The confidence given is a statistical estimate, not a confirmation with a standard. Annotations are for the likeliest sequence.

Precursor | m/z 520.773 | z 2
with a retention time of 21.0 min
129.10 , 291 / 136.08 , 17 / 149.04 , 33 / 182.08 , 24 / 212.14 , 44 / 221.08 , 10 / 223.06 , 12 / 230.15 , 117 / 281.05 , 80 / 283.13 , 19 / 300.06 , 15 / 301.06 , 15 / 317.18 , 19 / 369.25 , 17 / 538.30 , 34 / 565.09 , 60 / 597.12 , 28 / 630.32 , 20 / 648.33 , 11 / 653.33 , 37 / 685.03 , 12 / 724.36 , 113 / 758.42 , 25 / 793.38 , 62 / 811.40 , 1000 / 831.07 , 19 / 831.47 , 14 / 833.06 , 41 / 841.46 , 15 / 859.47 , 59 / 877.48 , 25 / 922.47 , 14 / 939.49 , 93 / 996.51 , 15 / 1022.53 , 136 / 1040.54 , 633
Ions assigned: {"y7": 811.40, "prec": 1040.54, "b2": 230.15, "y6": 724.36, "y8": 939.49, "y7-18": 793.38, "b8": 859.47, "b2-18": 212.14, "y5": 653.33, "y4": 538.30, "b7": 758.42, "y1": 182.08, "b3": 317.18, "y2": 283.13, "imm Y": 136.08, "b8-18": 841.46, "y8-17": 922.47, "a8": 831.47}
Match: TKSADRVTY
Assignment confidence: 0.99
Next best: none found
From protein: A-kinase anchor protein 11 (AKAP11, Q9UKA4); Stretches of unproven order: R6-V7

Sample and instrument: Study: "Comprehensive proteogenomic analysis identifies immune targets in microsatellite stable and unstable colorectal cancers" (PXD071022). Sample source (organism): Homo sapiens. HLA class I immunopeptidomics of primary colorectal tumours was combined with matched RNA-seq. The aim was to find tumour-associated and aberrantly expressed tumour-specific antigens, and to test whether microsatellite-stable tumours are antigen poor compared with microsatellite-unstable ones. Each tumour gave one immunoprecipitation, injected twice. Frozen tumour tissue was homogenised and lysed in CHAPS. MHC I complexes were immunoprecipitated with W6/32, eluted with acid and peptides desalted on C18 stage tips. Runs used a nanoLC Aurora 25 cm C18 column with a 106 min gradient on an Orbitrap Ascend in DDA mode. Experimental condition: material: primary tumor tissue (colon); clinical group: colorectal adenocarcinoma; extract: HLA class I peptides (W6/32 immunoprecipitation). The peptides under study were measured in the absence of a protease digestion step. MS/MS acquired on Orbitrap Ascend.